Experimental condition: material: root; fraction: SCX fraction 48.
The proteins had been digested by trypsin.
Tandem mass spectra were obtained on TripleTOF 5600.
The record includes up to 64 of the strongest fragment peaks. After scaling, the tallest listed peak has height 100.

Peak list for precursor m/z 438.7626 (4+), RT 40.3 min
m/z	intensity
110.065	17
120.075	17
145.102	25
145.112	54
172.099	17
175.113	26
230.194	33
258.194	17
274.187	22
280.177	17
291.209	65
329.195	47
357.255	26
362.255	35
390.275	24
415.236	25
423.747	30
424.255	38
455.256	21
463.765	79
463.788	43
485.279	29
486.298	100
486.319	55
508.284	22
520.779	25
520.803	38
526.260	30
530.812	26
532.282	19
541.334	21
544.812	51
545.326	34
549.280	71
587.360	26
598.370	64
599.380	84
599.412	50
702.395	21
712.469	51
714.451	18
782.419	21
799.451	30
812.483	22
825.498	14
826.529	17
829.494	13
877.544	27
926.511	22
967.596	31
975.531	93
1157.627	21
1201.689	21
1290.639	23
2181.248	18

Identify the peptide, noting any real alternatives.
1) [+144.1021]-LVEILNPNNK[+144.1021]PGR, probability 0.99

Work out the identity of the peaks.
- y3 +PGR, 329.195
- y6(2+) +NNK[+144.1021], 415.236
- y7 +P, 926.511
- y7(2+), 463.765
- y8(2+) +N, 520.779
- b1 +[+144.1021]-L, 258.194
- b2 +V, 357.255
- b3 +E, 486.298
- b4 +I, 599.380
- b5 +L, 712.469
- b6 +N, 826.529
- y7-NH3(2+), 455.256
- a1, 230.194

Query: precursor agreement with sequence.
theoretical_mz=438.7647; error=-4.8 ppm.

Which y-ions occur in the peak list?
y3, y6, y7 and y8.